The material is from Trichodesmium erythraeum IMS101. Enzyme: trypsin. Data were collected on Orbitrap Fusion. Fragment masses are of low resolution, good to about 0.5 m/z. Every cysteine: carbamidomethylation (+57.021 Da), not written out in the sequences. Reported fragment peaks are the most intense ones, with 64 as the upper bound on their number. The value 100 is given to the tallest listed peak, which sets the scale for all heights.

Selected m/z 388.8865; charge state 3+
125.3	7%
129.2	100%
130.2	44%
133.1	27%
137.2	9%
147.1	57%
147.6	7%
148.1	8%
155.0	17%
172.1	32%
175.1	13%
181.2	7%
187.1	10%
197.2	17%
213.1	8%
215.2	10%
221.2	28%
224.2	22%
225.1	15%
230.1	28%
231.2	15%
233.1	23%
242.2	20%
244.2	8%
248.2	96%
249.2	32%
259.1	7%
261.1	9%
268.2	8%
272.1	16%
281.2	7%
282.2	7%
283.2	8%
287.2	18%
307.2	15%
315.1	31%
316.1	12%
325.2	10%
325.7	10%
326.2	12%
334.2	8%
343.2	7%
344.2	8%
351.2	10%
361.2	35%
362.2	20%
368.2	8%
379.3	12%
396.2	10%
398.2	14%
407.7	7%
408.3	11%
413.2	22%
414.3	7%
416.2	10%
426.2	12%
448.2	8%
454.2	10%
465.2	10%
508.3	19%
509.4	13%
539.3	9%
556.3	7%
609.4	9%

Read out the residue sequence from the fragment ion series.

In neutral form, the 3+ precursor at m/z 388.8865 has a mass of 1163.638 Da.

The y ladder begins at 19.018 (water plus a proton) and is read from the C-terminus:
y1 147.1: +128.1 = K/Q
y2 248.2: +101.1 = T
y3 361.2: +113.0 = L/I
y4 508.3: +147.1 = F
y5 609.4: +101.1 = T
Intact peptide (MH+) less the final y ion: 555.2 = a gap (residues unknown)

b series read N-terminus first; origin at a proton (1.007):
b2 242.2: +241.2 = a gap that fits K/Q + L/I (order open)
b4 396.2: +154.0 = a gap that fits G + P (order open)
b5 556.3: +160.1 = C(+57.02)

Reading, N- to C-terminus: [241.2 Da][154.0 Da]CTFLT(K/Q) (unresolved stretches are given as masses). Read L as L or I.

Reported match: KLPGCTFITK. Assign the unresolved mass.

KL accounts for the 241.2 gap (calc. 241.179).
PG accounts for the 154.0 gap (calc. 154.074).
Total: 1163.637 Da calculated, 1163.638 Da from the precursor.

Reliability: 99%
Fragment assignments: y1-H2O = 129.2 | y1 = 147.1 | y3^2 = 181.2 | b2-H2O = 224.2 | y2-H2O = 230.1 | b2 = 242.2 | y2 = 248.2 | y3-H2O = 343.2 | y3 = 361.2 | b4-NH3 = 379.3 | b4 = 396.2 | y4 = 508.3 | b5 = 556.3 | y5 = 609.4